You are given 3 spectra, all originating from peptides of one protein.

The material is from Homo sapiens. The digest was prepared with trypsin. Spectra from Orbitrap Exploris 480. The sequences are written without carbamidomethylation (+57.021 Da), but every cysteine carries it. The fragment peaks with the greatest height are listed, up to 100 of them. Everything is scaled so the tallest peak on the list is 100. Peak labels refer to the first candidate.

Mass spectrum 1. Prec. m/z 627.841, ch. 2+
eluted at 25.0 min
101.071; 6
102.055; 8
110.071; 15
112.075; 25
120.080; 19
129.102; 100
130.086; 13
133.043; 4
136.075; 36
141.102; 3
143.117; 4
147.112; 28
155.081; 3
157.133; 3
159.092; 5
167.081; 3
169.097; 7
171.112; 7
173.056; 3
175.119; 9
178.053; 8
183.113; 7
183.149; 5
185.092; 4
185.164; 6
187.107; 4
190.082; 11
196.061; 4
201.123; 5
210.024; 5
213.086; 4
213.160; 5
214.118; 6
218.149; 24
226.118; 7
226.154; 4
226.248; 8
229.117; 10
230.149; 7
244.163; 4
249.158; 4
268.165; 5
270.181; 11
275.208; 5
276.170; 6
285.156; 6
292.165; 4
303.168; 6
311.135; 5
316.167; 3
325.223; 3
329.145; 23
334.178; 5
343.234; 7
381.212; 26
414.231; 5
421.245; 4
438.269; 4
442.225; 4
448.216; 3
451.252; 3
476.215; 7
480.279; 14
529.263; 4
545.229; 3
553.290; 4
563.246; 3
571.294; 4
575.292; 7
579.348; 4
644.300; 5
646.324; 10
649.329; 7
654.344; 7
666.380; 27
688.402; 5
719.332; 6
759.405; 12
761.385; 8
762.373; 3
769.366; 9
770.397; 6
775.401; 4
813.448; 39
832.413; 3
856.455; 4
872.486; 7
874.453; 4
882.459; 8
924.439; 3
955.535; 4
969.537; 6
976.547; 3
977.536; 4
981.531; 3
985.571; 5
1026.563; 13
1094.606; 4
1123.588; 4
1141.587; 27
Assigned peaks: 147.112 is y1, 218.149 is y2, 381.212 is y3, 480.279 is y4, 579.348 is y5, 666.380 is y6, 813.448 is y7, 969.537 is y8, 1026.563 is y9, 1141.587 is y10, 571.294 is y10^2, 229.117 is b2, 442.225 is b4, 775.401 is b7, 129.102 is y1-18, 130.086 is y1-17, 856.455 is b8-18, 201.123 is a2, 414.231 is a4, 329.145 is int. DGK[Formyl], 448.216 is int. GK[Formyl]FS, 476.215 is int. DGK[Formyl]F, 120.080 is immonium F, 136.075 is immonium Y
ID: LDGK[Formyl]FSVVYAK - 90%

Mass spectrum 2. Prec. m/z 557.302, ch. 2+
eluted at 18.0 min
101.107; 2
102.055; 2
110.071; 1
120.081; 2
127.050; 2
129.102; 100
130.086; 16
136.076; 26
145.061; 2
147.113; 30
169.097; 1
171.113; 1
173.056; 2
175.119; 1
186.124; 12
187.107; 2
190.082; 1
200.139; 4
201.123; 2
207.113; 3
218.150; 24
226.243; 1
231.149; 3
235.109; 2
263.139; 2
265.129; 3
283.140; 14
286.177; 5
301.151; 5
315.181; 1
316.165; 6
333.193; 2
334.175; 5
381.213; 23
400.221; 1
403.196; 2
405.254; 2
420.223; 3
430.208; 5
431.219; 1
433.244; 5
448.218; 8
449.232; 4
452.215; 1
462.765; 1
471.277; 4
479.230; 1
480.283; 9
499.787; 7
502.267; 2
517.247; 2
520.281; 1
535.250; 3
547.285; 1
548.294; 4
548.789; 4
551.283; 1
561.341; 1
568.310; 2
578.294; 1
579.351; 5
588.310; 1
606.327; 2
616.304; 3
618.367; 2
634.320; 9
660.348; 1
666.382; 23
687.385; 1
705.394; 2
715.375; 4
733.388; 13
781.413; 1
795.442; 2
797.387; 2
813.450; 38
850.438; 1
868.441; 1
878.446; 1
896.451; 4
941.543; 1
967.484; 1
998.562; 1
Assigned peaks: 147.113 is y1, 218.150 is y2, 381.213 is y3, 480.283 is y4, 579.351 is y5, 666.382 is y6, 813.450 is y7, 941.543 is y8, 471.277 is y8^2, 998.562 is y9, 499.787 is y9^2, 173.056 is b2, 301.151 is b3, 448.218 is b4, 535.250 is b5, 634.320 is b6, 733.388 is b7, 896.451 is b8, 967.484 is b9, 129.102 is y1-18, 130.086 is y1-17, 200.139 is y2-18, 201.123 is y2-17, 795.442 is y7-18, 462.765 is y8-17^2, 283.140 is b3-18, 430.208 is b4-18, 616.304 is b6-18, 715.375 is b7-18, 878.446 is b8-18, 145.061 is a2, 420.223 is a4, 606.327 is a6, 705.394 is a7, 548.294 is p-18^2, 548.789 is p-17^2, 169.097 is int. SV-18, 186.124 is int. GK, 187.107 is int. SV, 207.113 is int. FS-28, 235.109 is int. FS, 263.139 is int. VY, 286.177 is int. SVV, 316.165 is int. FSV-18, 333.193 is int. GKF, 334.175 is int. FSV, 433.244 is int. FSVV, 101.107 is immonium K, 120.081 is immonium F, 136.076 is immonium Y
ID: DGKFSVVYAK - 99%

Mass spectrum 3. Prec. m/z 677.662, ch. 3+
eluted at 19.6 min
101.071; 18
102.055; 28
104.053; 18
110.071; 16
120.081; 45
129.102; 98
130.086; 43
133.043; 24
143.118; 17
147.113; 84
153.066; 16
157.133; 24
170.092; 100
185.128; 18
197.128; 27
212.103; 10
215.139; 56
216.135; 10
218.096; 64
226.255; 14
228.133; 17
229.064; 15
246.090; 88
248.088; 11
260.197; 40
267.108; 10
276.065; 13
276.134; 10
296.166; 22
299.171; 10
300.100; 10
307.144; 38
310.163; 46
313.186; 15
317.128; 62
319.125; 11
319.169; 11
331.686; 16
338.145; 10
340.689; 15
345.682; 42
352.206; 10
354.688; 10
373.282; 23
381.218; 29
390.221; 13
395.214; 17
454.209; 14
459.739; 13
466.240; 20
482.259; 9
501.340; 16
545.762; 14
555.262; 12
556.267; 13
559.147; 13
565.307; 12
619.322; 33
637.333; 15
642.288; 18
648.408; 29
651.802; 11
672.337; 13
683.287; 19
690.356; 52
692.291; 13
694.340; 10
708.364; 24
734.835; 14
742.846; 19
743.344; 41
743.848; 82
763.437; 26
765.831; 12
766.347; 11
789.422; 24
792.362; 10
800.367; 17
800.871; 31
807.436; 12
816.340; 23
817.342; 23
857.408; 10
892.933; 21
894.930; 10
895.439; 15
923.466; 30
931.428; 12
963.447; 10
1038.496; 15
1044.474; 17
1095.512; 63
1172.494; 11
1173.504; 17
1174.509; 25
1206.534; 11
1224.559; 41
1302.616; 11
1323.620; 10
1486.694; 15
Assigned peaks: 147.113 is y1, 260.197 is y2, 373.282 is y3, 501.340 is y4, 648.408 is y5, 763.437 is y6, 923.466 is y7, 1038.496 is y8, 1095.512 is y9, 1224.559 is y10, 1323.620 is y11, 894.930 is y15^2, 637.333 is b5, 319.169 is b5^2, 708.364 is b6, 354.688 is b6^2, 807.436 is b7, 692.291 is b12^2, 765.831 is b13^2, 129.102 is y1-18, 130.086 is y1-17, 482.259 is b4-18, 619.322 is b5-18, 310.163 is b5-18^2, 690.356 is b6-18, 345.682 is b6-18^2, 789.422 is b7-18, 395.214 is b7-18^2, 459.739 is b8-18^2, 545.762 is b10-18^2, 683.287 is b12-18^2, 102.055 is a1, 215.139 is a2, 338.145 is int. EHA, 466.240 is int. KEHA, 101.071 is immonium Q, 110.071 is immonium H, 120.081 is immonium F, 133.043 is immonium C(cam), 895.439 is y15^2 M+1
ID: Q[Deamidated]LKEHAVEGDCDFQLLK - 90%

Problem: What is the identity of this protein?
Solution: Alpha-2-HS-glycoprotein (AHSG, P02765).

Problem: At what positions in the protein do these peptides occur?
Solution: QLKEHAVEGDCDFQLLK (104-120), LDGKFSVVYAK (121-131), DGKFSVVYAK (122-131).

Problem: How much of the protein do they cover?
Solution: 8% of the sequence (28 out of 367 residues).